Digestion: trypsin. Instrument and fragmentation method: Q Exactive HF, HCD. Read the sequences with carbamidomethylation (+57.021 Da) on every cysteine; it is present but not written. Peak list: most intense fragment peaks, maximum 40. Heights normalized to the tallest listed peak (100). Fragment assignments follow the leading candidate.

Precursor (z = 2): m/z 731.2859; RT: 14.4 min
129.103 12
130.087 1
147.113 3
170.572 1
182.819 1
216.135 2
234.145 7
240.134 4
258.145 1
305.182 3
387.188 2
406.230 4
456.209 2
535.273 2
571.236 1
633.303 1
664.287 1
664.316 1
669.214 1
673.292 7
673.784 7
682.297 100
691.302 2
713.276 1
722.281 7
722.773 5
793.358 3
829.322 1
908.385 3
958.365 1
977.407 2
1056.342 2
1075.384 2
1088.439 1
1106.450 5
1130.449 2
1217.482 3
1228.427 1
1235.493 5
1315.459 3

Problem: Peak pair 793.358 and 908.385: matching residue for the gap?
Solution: Gap: 115.027 | Match: aspartate (D) | Residue mass: 115.027

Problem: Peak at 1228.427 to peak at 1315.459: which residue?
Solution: The observed gap, 87.032, agrees with the residue mass of serine (S), 87.032.

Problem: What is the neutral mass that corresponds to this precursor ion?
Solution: M = (m/z − 1.00728) × 2 = 1460.557 Da.

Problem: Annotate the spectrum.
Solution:
| m/z | ion |
|---|---|
| 129.103 | y1-H2O |
| 130.087 | y1-NH3 |
| 147.113 | y1 |
| 216.135 | y2-H2O |
| 234.145 | y2 |
| 240.134 | b2-H2O |
| 258.145 | b2 |
| 305.182 | y3 |
| 387.188 | b3 |
| 406.230 | y4 |
| 456.209 | b4-H3PO4 |
| 535.273 | y5 |
| 571.236 | b5-H3PO4 |
| 664.316 | y6 |
| 669.214 | b5 |
| 682.297 | precursor-H3PO4++ |
| 722.281 | precursor-H2O++ |
| 722.773 | precursor-NH3++ |
| 793.358 | y7 |
| 829.322 | b7-H3PO4 |
| 908.385 | y8 |
| 958.365 | b8-H3PO4 |
| 977.407 | y9-H3PO4 |
| 1056.342 | b8 |
| 1075.384 | y9 |
| 1106.450 | y10-H3PO4 |
| 1130.449 | b10-H3PO4 |
| 1217.482 | b11-H3PO4 |
| 1228.427 | b10 |
| 1235.493 | y11-H3PO4 |
| 1315.459 | b11 |

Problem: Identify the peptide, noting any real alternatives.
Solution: {"KEES[Phospho]DEEETASK": "firm, 99%"}

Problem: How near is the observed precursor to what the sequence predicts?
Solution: Compared with the calculated m/z (731.2851), the error amounts to +1.1 ppm.

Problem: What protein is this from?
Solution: Uncharacterized protein KIAA1671 (KIAA1671, Q9BY89), residues 1698 to 1709.

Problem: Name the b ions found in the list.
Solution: b2, b3, b5, b8, b10 and b11.